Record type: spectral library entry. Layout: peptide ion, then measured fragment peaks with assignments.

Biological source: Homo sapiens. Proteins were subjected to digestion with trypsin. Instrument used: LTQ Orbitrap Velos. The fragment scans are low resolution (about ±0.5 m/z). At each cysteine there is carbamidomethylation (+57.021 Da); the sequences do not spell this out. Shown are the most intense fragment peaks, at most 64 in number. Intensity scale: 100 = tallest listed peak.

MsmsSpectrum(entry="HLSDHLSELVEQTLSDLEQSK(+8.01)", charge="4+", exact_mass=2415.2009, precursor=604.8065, mass=np.array([187.16, 201.16, 242.23, 243.14, 251.25, 258.14, 295.44, 341.17, 345.14, 352.30, 353.24, 362.24, 370.20, 405.51, 407.66, 418.28, 419.20, 420.90, 464.32, 491.34, 492.13, 497.32, 498.15, 516.98, 529.18, 530.11, 563.94, 566.47, 586.25, 587.32, 591.29, 591.91, 595.87, 631.01, 677.31, 683.57, 694.98, 695.98, 727.41, 736.20, 737.01, 738.04, 745.20, 746.01, 754.90, 806.65, 810.42, 811.41, 812.45, 814.37, 815.40, 903.13, 904.10, 905.29, 924.47, 927.46, 928.57, 959.72, 980.54, 981.52, 1025.55, 1027.51, 1028.50, 1033.54]), y=np.array([1, 1, 2, 1, 1, 1, 1, 2, 2, 3, 2, 2, 3, 2, 4, 10, 4, 5, 6, 25, 14, 19, 10, 10, 65, 11, 17, 12, 19, 24, 17, 14, 100, 15, 5, 7, 19, 7, 10, 17, 20, 9, 18, 27, 10, 6, 8, 10, 8, 33, 11, 7, 4, 3, 2, 5, 2, 2, 3, 1, 1, 1, 2, 1]), label=["", "", "y2", "", "", "", "", "", "", "", "", "", "y3", "", "y7 2+", "", "", "", "y8 2+", "", "", "b13 3+", "", "b9 2+", "b14-H2O 3+", "", "", "b10 2+", "", "", "", "", "", "b11 2+", "", "", "b12 2+", "", "y6", "", "", "", "b13 2+", "", "", "", "", "", "", "y7", "y7 iso1", "b16 2+", "", "", "", "y8", "y8 iso1", "", "", "", "", "", "", ""])
Match confidence: very strong

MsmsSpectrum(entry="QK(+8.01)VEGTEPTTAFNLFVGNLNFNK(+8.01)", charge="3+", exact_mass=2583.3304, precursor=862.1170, mass=np.array([416.21, 506.23, 513.19, 523.30, 530.25, 531.27, 575.47, 576.35, 579.24, 621.28, 634.32, 635.45, 643.33, 649.42, 651.34, 652.38, 697.50, 698.38, 706.47, 745.42, 748.54, 754.04, 754.95, 757.36, 762.68, 763.45, 814.29, 815.36, 827.57, 836.54, 844.41, 845.36, 850.10, 850.79, 903.56, 905.56, 913.44, 914.49, 915.49, 971.51, 976.47, 989.46, 1004.09, 1019.27, 1020.09, 1028.10, 1029.07, 1060.45, 1061.46, 1076.59, 1077.62, 1085.17, 1086.13, 1149.74, 1150.60, 1151.59, 1158.72, 1159.63, 1207.63, 1215.78, 1216.65, 1217.58, 1218.51, 1287.57]), y=np.array([5, 7, 4, 4, 19, 5, 5, 4, 8, 6, 5, 5, 7, 7, 5, 5, 7, 6, 11, 12, 16, 38, 20, 19, 28, 25, 100, 36, 36, 31, 46, 25, 27, 30, 11, 8, 45, 29, 7, 12, 10, 6, 12, 17, 12, 31, 14, 43, 24, 8, 12, 20, 8, 12, 12, 10, 16, 9, 7, 17, 15, 11, 6, 6]), label=["y3", "", "y4-NH3", "", "y4", "y4 iso1", "", "", "", "", "b6-NH3", "", "y5", "b12 2+", "b6", "", "", "", "b13 2+", "", "", "", "", "y6", "", "", "y7", "y7 iso1", "b15-H2O 2+", "b15 2+", "", "", "", "", "", "b17-H2O 2+", "y8", "", "", "b18 2+", "", "", "", "", "", "b19 2+", "", "y9", "", "", "", "b20 2+", "", "b21-H2O 2+", "", "", "b21 2+", "", "", "b22 2+", "", "", "", "y11"])
Match confidence: very strong